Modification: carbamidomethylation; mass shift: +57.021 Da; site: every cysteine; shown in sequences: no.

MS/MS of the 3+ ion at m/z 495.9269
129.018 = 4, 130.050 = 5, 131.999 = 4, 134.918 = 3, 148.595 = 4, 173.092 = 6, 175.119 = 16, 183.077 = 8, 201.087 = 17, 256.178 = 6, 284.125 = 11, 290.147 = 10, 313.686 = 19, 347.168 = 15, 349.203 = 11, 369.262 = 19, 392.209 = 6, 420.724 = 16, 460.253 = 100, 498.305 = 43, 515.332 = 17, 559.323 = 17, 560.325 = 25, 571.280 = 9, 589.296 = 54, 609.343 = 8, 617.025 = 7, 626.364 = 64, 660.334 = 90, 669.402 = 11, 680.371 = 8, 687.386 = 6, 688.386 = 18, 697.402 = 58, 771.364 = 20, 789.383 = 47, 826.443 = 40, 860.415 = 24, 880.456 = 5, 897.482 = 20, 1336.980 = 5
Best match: RVLEQAEAEGLDR
How sure: 0.99
Modified residues: none
Chemical formula: C61H104N20O23
Calculated mass: 1484.7583 Da
Mass error: +0.4 ppm
Share of listed intensity explained: 81%
Source protein: 3-isopropylmalate dehydratase large subunit (leuC, A0A0D8FWY7)
Location: 384-396
Organism: Ferrimicrobium acidiphilum
Observed mass: 1484.759 Da
Fragment matches:
129.018 = 4 (n/a), 130.050 = 5 (n/a), 131.999 = 4 (n/a), 134.918 = 3 (n/a), 148.595 = 4 (n/a), 173.092 = 6 (int AE-CO), 175.119 = 16 (y1), 183.077 = 8 (int AE-H2O), 201.087 = 17 (int AE), 256.178 = 6 (b2), 284.125 = 11 (n/a), 290.147 = 10 (y2), 313.686 = 19 (b5 2+), 347.168 = 15 (n/a), 349.203 = 11 (b6 2+), 369.262 = 19 (b3), 392.209 = 6 (n/a), 420.724 = 16 (n/a), 460.253 = 100 (y4), 498.305 = 43 (b4), 515.332 = 17 (n/a), 559.323 = 17 (n/a), 560.325 = 25 (n/a), 571.280 = 9 (y5-H2O), 589.296 = 54 (y5), 609.343 = 8 (b5-NH3), 617.025 = 7 (n/a), 626.364 = 64 (b5), 660.334 = 90 (y6), 669.402 = 11 (a6), 680.371 = 8 (b6-NH3), 687.386 = 6 (n/a), 688.386 = 18 (n/a), 697.402 = 58 (b6), 771.364 = 20 (y7-H2O), 789.383 = 47 (y7), 826.443 = 40 (b7), 860.415 = 24 (y8), 880.456 = 5 (b8-NH3), 897.482 = 20 (b8), 1336.980 = 5 (n/a)

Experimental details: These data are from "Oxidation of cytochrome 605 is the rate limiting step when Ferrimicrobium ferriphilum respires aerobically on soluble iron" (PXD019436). Sample organism: Ferrimicrobium acidiphilum DSM 19497. Sample conditions: strain: DSM 19497; material: cells. Digestion was done with trypsin. The instrument in this experiment was Orbitrap Fusion; ions were fragmented by HCD.